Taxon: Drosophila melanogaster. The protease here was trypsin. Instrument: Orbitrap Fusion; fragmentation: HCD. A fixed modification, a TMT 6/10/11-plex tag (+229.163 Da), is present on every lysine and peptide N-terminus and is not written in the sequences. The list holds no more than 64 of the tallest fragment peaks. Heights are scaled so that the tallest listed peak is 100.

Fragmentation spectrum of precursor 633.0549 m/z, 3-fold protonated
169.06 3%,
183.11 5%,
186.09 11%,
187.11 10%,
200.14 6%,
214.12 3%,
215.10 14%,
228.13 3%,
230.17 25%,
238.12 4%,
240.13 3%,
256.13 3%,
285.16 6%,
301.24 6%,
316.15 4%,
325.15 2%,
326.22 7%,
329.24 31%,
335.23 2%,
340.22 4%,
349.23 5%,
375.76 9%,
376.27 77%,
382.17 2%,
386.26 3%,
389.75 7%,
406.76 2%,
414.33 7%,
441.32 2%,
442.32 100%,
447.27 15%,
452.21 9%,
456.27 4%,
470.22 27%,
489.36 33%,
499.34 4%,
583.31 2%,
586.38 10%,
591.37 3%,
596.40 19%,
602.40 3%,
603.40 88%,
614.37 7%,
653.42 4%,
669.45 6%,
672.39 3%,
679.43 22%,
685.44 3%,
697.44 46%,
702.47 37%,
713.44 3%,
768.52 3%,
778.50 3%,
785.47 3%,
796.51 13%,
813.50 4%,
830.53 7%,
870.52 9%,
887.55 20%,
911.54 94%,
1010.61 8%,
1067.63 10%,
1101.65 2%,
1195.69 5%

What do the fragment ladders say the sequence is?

The precursor m/z of 633.0549 at charge 3+ translates to a neutral mass of 1896.143 Da.

From a start of water plus a proton (19.018), the y ions read from the C-terminal end:
y1 376.27: +357.25 = K(+229.16)
y2 489.36: +113.09 = L/I
y3 603.40: +114.04 = N
y4 702.47: +99.07 = V
y5 830.53: +128.06 = Q
y6 887.55: +57.02 = G
y8 1101.65: +214.10 = a gap, perhaps D + V
From the last y ion to the whole peptide (MH+): 795.50 = a gap, not read here

b ions, from the N-terminus, starting at a proton (1.007):
b1 329.24: +328.23 = V with the terminal +229.16
b2 442.32: +113.08 = L/I
b4 596.40: +154.08 = a gap, perhaps G + P
b5 697.44: +101.04 = T
b6 796.51: +99.07 = V
b7 911.54: +115.03 = D
b8 1010.61: +99.07 = V
b9 1067.63: +57.02 = G
b10 1195.69: +128.06 = Q

Combined: VL(154.08 Da)TVDVGQVNLK. These steps give only the mass of each gap. L stands for leucine or isoleucine, which have the same mass.

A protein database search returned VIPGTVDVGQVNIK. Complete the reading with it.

154.08 = PG (calculated 154.074)
Whole peptide: calculated 1896.145 Da, measured 1896.143.

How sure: almost certain
Ions assigned: b2 = 442.32, b7 = 911.54, y3 = 603.40, y1 = 376.27, b5 = 697.44, y4 = 702.47, y2 = 489.36, b1 = 329.24, int PGTVD = 470.22, cleaved tag = 230.17, b5-H2O = 679.43, y6 = 887.55, b4 = 596.40, int VD = 215.10, b6 = 796.51, int GQ = 186.09, b9 = 1067.63, y3-NH3 = 586.38, int VD-CO = 187.11, y6-NH3 = 870.52, b8 = 1010.61, a2 = 414.33, y5 = 830.53, int VGQ = 285.16, a1 = 301.24, int QV-CO = 200.14, a5 = 669.45, b10 = 1195.69, y5-NH3 = 813.50, int PGT-H2O = 238.12, int TVD = 316.15, y4-NH3 = 685.44, int VN = 214.12, int QV = 228.13, a6 = 768.52, b6-H2O = 778.50, int PGT = 256.13, y8 = 1101.65